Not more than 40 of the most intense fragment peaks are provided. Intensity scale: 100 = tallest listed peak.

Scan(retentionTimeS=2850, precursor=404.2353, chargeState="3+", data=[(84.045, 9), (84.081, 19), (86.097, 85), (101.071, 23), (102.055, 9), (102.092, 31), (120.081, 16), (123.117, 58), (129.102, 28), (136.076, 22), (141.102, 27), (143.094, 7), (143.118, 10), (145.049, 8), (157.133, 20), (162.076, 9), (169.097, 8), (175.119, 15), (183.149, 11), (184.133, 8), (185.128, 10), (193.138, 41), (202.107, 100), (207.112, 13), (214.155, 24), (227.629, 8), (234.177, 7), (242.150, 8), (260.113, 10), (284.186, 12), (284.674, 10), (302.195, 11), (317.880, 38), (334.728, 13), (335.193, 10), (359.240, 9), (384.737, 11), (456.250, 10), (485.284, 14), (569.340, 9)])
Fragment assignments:
* 175.119 = y1+
* 359.240 = y3+
* 456.250 = b3+
* 569.340 = b4+
* 86.097 = immonium L/I
Peptide: LRE[Carbamidomethyl]LPADLAR
Assignment confidence: 30%
Close rivals: [Carbamidomethyl]-LRELPADLAR (prob. 10%)
The fragments leave the site open.
Precursor neutral mass: 1209.684 Da

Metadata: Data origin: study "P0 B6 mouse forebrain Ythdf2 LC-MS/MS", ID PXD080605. Derived from Mus musculus. Sample conditions: strain: C57BL/6; material: forebrain; time: postnatal day 0; genotype: Mettl14 conditional knockout (Nestin-Cre); treatment: Ythdf2 antibody pull-down; extract: co-immunoprecipitation, in-gel digest. Digested with trypsin. Data were collected with HCD fragmentation on Q Exactive Plus.